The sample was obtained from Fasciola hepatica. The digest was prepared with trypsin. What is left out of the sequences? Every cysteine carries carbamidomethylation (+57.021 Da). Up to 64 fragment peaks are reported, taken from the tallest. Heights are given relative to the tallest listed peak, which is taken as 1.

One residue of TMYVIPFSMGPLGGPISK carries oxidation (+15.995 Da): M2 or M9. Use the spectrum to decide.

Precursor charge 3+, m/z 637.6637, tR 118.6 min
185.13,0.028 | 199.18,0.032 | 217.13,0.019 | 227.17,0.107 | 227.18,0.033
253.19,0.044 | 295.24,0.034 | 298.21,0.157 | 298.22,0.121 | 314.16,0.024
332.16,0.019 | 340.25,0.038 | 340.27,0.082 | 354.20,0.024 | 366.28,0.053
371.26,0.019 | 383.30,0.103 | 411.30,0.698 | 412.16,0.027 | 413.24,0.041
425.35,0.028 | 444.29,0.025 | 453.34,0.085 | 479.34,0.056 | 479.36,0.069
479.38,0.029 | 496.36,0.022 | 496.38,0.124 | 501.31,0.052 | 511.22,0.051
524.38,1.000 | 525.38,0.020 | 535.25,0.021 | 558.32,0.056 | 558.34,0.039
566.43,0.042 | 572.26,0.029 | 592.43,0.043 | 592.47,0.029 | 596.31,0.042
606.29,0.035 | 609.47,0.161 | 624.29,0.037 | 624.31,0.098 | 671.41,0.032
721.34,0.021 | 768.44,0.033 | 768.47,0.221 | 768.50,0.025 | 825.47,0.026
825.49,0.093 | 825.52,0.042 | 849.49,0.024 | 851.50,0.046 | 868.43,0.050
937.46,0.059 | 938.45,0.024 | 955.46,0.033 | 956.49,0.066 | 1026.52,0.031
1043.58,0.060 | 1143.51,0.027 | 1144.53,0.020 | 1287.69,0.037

b4 at 511.22, b5 at 624.31 and b7 at 868.43 can be matched with the modification on M2, but not with it on M9. The site of modification is M2; the peptide is TM[+15.9949]YVIPFSMGPLGGPISK.

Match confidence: secure
Assigned peaks: y4 444.29 | y5 501.31 | y7 671.41 | y8 768.47 | y9 825.49 | y9²⁺ 413.24 | y13 1287.69 | b3 412.16 | b4 511.22 | b5 624.31 | b7 868.43 | b8 955.46 | y11-NH3 1026.52 | b5-H2O 606.29 | b8-H2O 937.46 | a5 596.31